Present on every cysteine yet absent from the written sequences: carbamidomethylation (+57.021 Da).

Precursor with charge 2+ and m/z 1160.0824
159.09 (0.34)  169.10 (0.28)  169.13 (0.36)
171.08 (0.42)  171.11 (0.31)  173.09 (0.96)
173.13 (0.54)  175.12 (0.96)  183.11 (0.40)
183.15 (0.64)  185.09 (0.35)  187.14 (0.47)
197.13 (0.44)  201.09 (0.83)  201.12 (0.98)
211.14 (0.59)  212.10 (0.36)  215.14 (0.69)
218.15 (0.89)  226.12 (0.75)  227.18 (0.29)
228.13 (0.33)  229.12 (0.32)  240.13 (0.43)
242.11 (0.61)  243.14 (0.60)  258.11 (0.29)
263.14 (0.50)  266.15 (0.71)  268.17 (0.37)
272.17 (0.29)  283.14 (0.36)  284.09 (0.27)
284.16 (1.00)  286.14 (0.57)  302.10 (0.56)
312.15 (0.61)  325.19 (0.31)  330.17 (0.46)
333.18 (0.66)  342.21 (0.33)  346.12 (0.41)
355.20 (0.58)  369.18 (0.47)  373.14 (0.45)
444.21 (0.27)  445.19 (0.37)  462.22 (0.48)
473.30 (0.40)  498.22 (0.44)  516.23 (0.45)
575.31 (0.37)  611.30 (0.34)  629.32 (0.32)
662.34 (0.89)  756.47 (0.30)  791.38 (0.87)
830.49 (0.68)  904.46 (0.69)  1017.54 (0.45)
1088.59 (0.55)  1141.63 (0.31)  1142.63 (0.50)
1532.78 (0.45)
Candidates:
1. LSTAEGDITEDVALIESLEDAK - 99%
PTMs: none | Elemental formula: C98H163N23O41 | Matched intensity: 43% | Bond coverage: 11 of 21 | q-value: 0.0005 | Order not fixed by the main ion series: L1-S2, T3-I8, T9-V12, A21-K22
Fragment assignments: [(218.15, "y2"), (333.18, "y3"), (462.22, "y4"), (575.31, "y5"), (662.34, "y6"), (791.38, "y7"), (904.46, "y8"), (1017.54, "y9"), (1088.59, "y10"), (1532.78, "y14"), (201.12, "b2"), (444.21, "y4-H2O"), (445.19, "y4-NH3"), (183.11, "b2-H2O"), (284.16, "b3-H2O"), (355.20, "b4-H2O"), (173.13, "a2"), (258.11, "int(AEG)"), (284.09, "int(EGD-H2O)"), (286.14, "int(GDI)"), (302.10, "int(EGD)"), (312.15, "int(DIT-H2O)"), (330.17, "int(DIT)"), (346.12, "int(TED)"), (373.14, "int(AEGD)")]

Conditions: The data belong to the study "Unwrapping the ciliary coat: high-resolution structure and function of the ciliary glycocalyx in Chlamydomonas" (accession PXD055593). The biological material was derived from Chlamydomonas reinhardtii. The proteins underwent trypsin digestion. Instrument: Q Exactive HF; fragmentation: HCD.